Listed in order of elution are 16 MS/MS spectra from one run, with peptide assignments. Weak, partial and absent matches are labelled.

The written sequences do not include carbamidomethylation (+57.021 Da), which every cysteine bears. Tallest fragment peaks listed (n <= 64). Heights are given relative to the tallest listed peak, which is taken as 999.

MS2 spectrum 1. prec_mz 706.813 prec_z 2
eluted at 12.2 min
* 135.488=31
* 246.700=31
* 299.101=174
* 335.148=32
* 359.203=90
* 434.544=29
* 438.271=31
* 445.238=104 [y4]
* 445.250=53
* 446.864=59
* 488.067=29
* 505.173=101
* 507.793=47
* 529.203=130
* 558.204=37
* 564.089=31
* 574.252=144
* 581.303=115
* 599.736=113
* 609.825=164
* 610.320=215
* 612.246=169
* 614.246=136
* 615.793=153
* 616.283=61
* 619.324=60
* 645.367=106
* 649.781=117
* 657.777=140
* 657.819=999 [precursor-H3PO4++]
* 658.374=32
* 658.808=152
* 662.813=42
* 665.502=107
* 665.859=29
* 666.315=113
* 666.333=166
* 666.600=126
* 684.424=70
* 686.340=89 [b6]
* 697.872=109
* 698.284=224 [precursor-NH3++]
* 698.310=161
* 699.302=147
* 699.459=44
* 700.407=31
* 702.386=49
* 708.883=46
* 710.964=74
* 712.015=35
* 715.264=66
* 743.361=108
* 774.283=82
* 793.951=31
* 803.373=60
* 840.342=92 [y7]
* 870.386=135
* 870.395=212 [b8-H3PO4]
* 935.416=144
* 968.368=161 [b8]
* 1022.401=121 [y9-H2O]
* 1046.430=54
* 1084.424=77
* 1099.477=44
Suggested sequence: RESEALDS[Phospho]PNSK, 90%
Elemental formula: C53H90N17O26P
Neutral mass: 1411.611 Da

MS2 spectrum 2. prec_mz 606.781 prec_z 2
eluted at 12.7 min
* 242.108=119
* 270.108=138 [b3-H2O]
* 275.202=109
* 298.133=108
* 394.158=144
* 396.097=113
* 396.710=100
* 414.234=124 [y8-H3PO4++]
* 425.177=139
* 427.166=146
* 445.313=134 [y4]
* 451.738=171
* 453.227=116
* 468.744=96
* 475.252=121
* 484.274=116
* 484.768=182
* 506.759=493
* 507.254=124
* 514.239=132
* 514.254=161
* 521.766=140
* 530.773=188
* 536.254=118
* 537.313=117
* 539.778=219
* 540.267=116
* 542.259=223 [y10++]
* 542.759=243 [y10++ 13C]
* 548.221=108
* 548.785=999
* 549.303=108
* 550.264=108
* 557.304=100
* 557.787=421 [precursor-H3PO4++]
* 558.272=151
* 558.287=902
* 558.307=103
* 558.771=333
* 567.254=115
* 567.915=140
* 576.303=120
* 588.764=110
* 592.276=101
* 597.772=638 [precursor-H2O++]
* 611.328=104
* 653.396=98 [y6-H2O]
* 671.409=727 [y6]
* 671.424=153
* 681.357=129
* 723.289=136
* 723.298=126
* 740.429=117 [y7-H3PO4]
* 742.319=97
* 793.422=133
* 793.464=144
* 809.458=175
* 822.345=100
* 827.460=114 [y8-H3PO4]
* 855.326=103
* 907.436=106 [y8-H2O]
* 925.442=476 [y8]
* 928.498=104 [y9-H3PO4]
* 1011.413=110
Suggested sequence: [Acetyl]-SGTSS[Phospho]PEAVKK, 95%
Elemental formula: C47H82N13O22P
Neutral mass: 1211.547 Da

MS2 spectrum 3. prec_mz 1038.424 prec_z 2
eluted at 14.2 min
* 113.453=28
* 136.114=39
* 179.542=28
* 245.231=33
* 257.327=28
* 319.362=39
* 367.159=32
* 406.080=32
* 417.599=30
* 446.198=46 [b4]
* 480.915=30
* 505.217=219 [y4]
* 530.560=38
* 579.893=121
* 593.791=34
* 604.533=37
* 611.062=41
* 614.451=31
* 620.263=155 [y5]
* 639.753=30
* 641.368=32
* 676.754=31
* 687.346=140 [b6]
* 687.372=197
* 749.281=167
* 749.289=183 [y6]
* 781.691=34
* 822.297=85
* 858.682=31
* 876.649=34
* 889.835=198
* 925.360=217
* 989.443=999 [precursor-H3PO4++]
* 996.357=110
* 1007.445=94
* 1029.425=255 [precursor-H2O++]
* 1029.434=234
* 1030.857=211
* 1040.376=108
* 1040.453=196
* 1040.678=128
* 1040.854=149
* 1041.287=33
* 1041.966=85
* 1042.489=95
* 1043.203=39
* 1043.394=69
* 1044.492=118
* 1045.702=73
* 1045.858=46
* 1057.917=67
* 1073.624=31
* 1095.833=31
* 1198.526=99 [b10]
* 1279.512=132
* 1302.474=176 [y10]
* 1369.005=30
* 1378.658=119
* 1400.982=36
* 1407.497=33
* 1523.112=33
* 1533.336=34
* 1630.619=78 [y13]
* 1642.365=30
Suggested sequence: VQAM[Oxidation]QISS[Phospho]EKEEDDNEK, 70% / VQAM[Oxidation]QIS[Phospho]SEKEEDDNEK, 20%
Neutral mass: 2074.833 Da

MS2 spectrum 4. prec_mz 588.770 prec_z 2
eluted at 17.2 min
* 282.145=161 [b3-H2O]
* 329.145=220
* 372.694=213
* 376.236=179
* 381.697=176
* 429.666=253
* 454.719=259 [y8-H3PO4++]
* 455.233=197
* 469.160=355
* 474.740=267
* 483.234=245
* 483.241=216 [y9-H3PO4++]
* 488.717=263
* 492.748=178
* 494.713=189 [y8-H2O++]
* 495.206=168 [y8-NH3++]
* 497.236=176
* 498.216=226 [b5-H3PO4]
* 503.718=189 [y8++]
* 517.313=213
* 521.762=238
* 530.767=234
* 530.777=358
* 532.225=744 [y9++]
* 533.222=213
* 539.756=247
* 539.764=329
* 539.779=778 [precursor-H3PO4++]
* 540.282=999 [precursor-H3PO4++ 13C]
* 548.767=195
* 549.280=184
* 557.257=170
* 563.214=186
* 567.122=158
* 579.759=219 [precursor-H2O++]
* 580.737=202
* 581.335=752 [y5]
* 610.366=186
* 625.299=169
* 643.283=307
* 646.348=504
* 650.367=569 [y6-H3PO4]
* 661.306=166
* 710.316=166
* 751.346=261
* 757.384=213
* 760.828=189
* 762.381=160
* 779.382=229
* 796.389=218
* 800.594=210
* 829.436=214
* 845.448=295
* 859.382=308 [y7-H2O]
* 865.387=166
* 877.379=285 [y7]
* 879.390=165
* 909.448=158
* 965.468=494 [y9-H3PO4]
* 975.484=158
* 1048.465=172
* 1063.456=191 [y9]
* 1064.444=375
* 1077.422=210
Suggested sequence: LGEES[Phospho]PSLHK, 90% / LGEESPS[Phospho]LHK, 10%
Elemental formula: C47H78N13O20P
Neutral mass: 1175.525 Da

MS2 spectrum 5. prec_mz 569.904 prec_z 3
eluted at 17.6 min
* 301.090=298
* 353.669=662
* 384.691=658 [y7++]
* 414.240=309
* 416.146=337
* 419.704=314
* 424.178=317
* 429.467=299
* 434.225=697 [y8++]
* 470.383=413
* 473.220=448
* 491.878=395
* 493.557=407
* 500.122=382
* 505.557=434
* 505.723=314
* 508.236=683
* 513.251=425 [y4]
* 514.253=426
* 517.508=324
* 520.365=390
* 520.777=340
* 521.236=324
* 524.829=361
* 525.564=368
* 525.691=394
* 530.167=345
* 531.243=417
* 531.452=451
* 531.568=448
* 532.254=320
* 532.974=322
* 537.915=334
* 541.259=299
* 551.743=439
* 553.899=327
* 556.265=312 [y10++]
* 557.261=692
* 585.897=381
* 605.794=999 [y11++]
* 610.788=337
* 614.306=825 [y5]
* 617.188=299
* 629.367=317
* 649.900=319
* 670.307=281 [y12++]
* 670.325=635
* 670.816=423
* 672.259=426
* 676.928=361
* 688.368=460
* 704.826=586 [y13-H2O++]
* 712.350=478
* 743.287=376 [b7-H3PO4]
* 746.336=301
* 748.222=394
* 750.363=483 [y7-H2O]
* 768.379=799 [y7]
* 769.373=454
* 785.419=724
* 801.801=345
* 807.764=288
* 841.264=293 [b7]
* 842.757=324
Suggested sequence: S[Phospho]NSEVEDVGPTSHNR, 50% / SNS[Phospho]EVEDVGPTSHNR, 45%
Neutral mass: 1706.690 Da

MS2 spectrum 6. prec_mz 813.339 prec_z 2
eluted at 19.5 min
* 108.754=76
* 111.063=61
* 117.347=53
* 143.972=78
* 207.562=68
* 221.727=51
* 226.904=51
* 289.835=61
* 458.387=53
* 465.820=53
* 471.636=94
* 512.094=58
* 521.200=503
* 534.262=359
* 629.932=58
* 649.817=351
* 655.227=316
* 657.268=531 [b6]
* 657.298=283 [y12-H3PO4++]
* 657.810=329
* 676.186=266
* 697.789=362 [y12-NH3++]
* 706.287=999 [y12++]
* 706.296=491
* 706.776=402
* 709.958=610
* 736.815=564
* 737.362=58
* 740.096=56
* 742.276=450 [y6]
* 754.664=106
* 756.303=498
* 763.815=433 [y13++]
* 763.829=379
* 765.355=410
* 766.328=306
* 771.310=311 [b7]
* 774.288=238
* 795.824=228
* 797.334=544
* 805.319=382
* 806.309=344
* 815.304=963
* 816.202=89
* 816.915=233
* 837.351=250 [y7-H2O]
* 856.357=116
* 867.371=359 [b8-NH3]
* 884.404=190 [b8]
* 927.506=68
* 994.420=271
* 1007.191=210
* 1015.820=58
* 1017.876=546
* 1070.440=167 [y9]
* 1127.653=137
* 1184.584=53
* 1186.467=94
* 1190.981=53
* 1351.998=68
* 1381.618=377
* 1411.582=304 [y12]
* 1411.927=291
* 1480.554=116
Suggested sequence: VDPEDTNLNQDS[Phospho]AK, 90%
Elemental formula: C62H101N18O31P
Neutral mass: 1624.663 Da

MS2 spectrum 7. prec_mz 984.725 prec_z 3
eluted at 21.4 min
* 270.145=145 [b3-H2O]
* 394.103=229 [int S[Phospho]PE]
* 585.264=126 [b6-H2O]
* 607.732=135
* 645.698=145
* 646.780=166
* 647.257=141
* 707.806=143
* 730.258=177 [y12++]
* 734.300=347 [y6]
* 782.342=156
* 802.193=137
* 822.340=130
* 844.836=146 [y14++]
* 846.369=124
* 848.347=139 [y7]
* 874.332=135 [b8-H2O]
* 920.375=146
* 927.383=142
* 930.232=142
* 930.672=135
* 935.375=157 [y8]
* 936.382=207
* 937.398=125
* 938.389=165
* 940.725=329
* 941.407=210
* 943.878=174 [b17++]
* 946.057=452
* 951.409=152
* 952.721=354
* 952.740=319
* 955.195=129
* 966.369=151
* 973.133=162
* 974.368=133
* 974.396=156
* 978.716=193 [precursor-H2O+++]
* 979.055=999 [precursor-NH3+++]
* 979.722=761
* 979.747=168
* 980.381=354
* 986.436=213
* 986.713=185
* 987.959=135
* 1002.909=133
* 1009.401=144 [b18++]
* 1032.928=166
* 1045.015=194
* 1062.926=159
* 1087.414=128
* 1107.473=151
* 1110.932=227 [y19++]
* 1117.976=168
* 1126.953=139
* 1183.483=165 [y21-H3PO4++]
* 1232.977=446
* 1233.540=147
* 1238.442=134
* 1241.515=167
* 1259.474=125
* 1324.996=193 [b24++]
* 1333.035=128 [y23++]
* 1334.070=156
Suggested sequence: SSLSNNECGSLDKTS[Phospho]PEMSNSNNDER, 75% / SSLSNNECGSLDKT[Phospho]SPEMSNSNNDER, 10%
Neutral mass: 2951.153 Da

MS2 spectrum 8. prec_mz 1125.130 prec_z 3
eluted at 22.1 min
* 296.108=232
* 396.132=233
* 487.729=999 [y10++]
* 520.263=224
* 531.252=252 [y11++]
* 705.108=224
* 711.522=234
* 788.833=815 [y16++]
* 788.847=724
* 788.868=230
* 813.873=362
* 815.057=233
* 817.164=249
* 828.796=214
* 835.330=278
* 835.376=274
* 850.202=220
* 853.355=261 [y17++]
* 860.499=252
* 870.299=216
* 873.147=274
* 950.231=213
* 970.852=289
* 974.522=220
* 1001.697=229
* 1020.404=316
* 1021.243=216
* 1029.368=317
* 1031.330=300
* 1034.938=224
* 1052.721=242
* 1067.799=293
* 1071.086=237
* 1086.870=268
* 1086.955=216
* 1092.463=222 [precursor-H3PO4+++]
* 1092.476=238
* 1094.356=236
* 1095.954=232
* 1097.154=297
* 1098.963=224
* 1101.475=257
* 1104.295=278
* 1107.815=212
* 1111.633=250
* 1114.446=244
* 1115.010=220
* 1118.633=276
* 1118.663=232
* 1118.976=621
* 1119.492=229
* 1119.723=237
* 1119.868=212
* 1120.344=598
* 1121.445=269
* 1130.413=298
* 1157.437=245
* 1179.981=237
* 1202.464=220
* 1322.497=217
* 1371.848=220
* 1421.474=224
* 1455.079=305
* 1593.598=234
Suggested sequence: QPGSTAQY[Phospho]DAGAGSPEAEPTDSDSPPSSSADASR, 45% / YCDCCYCEFFGHGGPPAAPTSRNYAEMR, 10% / QPGS[Phospho]TAQYDAGAGSPEAEPTDSDSPPSSSADASR, 5%
Neutral mass: 3372.368 Da

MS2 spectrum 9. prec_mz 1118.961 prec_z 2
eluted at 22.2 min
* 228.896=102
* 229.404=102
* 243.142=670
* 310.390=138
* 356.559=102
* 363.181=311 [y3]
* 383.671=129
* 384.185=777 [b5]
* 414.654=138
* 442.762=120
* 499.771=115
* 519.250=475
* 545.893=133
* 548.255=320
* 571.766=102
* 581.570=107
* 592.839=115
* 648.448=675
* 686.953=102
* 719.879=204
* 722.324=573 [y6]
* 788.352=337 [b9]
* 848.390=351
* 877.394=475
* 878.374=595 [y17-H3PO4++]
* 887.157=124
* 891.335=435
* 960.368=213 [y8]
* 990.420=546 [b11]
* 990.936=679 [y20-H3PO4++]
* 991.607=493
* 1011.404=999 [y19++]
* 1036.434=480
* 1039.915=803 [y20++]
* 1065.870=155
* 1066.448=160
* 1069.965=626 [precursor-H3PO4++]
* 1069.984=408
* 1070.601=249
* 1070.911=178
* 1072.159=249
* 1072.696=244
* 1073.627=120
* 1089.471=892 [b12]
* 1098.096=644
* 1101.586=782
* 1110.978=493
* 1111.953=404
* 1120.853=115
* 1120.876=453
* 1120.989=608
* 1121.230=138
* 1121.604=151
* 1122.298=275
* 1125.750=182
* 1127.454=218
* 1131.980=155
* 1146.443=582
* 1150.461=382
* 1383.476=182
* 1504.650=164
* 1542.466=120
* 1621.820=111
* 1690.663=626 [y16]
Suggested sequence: TGGPAYGPSSDVSTAS[Phospho]ETESEK, 30% / TGGPAYGPSSDVST[Phospho]ASETESEK, 25% / TGGPAYGPSSDVS[Phospho]TASETESEK, 20% / TGGPAYGPSSDVSTASET[Phospho]ESEK, 10%
Neutral mass: 2235.907 Da

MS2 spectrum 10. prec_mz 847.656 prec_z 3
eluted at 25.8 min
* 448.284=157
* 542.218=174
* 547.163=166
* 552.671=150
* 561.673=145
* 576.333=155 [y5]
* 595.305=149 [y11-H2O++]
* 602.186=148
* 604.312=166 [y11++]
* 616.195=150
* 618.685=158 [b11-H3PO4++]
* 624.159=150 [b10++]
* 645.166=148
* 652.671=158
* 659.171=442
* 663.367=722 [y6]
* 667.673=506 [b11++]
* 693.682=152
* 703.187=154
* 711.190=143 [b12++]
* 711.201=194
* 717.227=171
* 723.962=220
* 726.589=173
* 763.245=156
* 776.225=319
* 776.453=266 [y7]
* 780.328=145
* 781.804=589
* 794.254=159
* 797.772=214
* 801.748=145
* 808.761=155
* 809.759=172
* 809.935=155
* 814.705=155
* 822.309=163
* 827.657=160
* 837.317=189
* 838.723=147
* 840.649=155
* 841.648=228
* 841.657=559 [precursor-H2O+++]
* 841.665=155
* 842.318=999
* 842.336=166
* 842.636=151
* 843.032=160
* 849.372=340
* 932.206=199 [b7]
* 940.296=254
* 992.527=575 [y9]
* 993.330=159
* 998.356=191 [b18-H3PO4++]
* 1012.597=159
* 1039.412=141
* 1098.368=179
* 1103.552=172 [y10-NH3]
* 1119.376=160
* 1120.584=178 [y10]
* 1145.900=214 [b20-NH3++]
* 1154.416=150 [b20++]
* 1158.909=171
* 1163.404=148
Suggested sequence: DSHS[Phospho]S[Phospho]EEDEASSQTDLSQTISK, 35% / DS[Phospho]HSS[Phospho]EEDEASSQTDLSQTISK, 30% / DS[Phospho]HS[Phospho]SEEDEASSQTDLSQTISK, 25%
Neutral mass: 2539.946 Da

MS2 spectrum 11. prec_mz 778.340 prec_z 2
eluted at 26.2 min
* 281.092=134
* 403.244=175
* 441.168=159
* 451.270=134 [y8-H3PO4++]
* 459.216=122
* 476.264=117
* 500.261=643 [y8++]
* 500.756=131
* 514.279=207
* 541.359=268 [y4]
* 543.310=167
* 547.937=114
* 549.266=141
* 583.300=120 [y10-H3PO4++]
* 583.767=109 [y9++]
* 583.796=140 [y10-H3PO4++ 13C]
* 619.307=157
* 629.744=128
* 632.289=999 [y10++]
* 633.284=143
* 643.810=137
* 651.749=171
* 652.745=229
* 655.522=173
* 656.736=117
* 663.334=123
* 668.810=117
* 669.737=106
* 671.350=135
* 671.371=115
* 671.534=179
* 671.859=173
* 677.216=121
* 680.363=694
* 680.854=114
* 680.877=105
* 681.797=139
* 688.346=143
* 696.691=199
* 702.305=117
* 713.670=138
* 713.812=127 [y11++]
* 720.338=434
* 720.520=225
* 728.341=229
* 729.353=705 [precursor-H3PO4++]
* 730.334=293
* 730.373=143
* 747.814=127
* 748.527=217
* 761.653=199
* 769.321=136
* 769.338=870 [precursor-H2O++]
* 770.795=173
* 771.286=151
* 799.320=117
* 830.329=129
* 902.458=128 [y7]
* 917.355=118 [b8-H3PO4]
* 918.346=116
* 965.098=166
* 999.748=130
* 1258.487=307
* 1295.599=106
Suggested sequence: EYPS[Phospho]PPPS[Phospho]PLRR, 99%
Elemental formula: C63H100N18O24P2
Neutral mass: 1554.665 Da

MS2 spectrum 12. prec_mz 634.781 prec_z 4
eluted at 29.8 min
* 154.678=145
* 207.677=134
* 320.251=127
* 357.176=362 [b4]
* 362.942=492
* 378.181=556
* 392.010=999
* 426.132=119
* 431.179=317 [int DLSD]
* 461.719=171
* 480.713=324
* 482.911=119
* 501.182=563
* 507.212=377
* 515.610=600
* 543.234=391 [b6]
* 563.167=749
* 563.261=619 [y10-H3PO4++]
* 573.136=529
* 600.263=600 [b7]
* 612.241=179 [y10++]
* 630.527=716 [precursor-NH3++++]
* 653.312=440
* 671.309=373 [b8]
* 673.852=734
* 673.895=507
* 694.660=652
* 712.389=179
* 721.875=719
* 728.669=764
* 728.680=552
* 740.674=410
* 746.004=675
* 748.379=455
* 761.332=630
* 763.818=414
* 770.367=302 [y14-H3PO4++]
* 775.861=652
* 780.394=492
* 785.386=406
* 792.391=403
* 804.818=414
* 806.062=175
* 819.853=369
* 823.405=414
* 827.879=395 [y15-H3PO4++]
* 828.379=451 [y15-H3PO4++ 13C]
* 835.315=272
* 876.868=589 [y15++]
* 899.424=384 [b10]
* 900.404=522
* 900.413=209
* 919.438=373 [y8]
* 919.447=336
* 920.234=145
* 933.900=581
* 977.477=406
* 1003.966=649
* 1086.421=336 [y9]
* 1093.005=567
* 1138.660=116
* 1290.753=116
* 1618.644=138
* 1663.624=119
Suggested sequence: GPTTGEGALDLSDVHS[Phospho]PPKS[Phospho]PEGK, 90%
Elemental formula: C101H164N28O44P2
Neutral mass: 2535.095 Da

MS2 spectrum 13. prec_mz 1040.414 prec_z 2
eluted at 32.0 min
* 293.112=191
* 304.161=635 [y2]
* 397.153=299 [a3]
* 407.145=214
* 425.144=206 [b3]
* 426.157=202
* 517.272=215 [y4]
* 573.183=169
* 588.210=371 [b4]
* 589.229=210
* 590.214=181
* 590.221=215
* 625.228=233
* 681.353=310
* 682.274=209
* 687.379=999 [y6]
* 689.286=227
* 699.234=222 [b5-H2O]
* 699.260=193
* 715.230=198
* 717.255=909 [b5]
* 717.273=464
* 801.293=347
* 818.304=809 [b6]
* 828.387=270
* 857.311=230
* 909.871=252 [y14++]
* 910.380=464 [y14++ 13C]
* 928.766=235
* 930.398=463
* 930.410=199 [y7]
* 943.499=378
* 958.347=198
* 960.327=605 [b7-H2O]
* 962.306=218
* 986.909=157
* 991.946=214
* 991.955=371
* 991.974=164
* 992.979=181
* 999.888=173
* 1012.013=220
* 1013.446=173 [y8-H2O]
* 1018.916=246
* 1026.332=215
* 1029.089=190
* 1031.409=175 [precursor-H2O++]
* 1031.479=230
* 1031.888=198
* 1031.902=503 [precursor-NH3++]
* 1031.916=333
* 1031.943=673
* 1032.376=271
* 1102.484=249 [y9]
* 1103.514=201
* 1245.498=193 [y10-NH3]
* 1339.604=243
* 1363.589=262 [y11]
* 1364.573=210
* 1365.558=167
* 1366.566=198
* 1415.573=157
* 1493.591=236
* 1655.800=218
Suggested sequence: CTYYETCATY[Phospho]GLNVER, 90% / CTYYETCAT[Phospho]YGLNVER, 10%
Elemental formula: C85H127N22O33PS2
Neutral mass: 2078.813 Da

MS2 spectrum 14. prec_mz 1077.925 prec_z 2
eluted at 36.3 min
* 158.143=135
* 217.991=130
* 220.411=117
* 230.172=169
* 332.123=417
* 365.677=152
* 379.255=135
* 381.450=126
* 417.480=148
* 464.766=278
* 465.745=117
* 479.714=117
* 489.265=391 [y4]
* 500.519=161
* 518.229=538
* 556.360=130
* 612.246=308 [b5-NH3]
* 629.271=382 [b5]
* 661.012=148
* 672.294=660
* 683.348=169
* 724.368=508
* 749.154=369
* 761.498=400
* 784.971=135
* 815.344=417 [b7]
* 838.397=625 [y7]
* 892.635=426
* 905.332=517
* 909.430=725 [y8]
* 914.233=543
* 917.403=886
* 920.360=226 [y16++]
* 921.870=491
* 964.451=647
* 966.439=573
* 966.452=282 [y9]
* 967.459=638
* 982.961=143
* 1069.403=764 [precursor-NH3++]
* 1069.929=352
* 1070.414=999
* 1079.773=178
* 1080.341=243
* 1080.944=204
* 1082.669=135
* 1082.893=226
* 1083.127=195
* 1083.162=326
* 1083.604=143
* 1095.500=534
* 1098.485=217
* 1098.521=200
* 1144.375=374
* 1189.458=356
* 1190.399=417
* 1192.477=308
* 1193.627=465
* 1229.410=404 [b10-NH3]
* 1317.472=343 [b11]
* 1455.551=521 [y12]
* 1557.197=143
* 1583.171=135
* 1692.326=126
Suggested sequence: WEQGQADY[Phospho]MGADSFDNIK, 90%
Elemental formula: C90H128N23O35PS
Neutral mass: 2153.835 Da

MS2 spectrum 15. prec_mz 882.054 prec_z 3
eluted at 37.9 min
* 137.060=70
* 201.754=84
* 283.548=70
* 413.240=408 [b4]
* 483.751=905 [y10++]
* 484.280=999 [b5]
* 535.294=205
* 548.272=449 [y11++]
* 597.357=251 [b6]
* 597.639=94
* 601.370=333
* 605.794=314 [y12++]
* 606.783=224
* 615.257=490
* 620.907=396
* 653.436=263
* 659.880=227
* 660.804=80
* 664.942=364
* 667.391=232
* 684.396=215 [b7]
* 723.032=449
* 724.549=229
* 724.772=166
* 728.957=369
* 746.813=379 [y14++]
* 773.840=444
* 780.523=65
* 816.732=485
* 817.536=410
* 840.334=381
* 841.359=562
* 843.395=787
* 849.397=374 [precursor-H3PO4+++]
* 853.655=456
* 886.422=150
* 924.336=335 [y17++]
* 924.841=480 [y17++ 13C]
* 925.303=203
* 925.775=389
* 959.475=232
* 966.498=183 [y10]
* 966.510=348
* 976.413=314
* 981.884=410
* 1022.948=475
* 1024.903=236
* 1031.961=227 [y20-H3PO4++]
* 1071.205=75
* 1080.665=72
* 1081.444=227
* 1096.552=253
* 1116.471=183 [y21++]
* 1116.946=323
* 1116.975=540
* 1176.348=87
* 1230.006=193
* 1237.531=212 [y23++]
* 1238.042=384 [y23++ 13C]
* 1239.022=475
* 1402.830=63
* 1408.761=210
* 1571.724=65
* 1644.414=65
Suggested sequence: VAELALSLS[Phospho]STS[Phospho]DDEPPSSVSHGAK, 25% / VAELALSLS[Phospho]S[Phospho]TSDDEPPSSVSHGAK, 20% / VAELALSLSS[Phospho]TS[Phospho]DDEPPSSVSHGAK, 20% / VAELALSLS[Phospho]ST[Phospho]SDDEPPSSVSHGAK, 10%
Neutral mass: 2643.140 Da

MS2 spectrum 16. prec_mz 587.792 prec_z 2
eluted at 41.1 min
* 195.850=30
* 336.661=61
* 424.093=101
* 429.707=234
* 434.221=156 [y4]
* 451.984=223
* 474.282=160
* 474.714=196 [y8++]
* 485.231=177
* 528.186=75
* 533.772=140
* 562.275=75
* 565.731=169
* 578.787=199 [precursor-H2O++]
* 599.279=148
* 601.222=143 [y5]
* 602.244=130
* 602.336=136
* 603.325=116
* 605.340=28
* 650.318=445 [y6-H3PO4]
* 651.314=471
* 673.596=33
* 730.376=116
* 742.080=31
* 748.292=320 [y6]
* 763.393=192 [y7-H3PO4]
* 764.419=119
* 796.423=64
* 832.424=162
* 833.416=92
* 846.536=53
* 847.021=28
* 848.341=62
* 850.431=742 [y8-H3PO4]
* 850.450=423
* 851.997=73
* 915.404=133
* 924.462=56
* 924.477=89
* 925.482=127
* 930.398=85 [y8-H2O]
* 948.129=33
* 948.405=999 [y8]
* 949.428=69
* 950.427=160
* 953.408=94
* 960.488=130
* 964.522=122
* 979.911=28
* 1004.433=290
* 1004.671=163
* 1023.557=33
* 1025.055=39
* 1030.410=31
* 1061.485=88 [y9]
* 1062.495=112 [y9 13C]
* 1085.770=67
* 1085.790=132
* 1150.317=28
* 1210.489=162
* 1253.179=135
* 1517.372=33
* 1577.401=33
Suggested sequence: IISIFS[Phospho]GTEK, 98%
Elemental formula: C50H84N11O19P
Neutral mass: 1173.569 Da

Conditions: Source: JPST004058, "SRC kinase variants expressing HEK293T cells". Species sampled: Homo sapiens. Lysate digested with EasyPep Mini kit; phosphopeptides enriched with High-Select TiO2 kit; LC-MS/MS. The sample: strain: HEK293T; material: cell lysate; extract: TiO2 phosphopeptide enrichment. The protein sample was treated with trypsin for digestion.